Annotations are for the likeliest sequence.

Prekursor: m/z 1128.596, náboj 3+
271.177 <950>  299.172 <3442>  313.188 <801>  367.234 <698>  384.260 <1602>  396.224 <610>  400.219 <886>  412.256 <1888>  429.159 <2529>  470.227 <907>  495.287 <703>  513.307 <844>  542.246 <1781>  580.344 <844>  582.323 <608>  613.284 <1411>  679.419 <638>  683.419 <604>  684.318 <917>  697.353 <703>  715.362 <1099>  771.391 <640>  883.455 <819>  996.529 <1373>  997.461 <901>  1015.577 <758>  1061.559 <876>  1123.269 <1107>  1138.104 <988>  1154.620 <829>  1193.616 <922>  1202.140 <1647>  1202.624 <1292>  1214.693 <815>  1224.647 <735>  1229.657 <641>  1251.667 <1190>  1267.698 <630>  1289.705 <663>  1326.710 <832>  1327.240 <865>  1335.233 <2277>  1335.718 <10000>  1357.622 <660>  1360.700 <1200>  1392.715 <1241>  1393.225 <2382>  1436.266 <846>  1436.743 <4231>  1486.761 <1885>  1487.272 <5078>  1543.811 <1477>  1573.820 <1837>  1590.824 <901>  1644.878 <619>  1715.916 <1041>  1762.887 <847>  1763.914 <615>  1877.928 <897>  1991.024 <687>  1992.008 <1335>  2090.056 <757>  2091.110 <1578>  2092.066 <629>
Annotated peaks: 1289.705 y12+, 1590.824 y15+, 1762.887 y17+, 1877.928 y18+, 1991.024 y19+, 2090.056 y20+, 1335.233 y26++, 1392.715 y27++, 1436.266 y28++, 1486.761 y29++, 299.172 b4+, 412.256 b5+, 513.307 b6+, 715.362 b8+, 883.455 b10+, 1573.820 y15-NH3+, 1326.710 y26-NH3++, 495.287 b6-H2O+, 582.323 b7-H2O+, 697.353 b8-H2O+, 271.177 a4+, 384.260 a5+, 313.188 internal QAI, 396.224 internal PAVQ, 580.344 internal PAVQAI, 1393.225 y27++ iso1, 1487.272 y29++ iso1
Sequence: GVAALTSDPAVQAIVLDTASDVLDKASSLIDEAK
Match probability: 90%
PTMs: none
Theoretical neutral mass: 3382.7719 Da
Protein match: Talin 1 (Tln1, A0A8C2QN44)
Residues: 1137-1170
Neutral mass: 3382.766 Da

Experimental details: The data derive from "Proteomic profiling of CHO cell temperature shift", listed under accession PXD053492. Origin (species): Cricetulus griseus. The sample: strain: CHO-K1 (monoclonal antibody producing); material: cells; medium: SFM-II; treatment: 37 °C (no shift). For digestion, trypsin was used. The instrument was Orbitrap Eclipse, and the fragmentation method was HCD.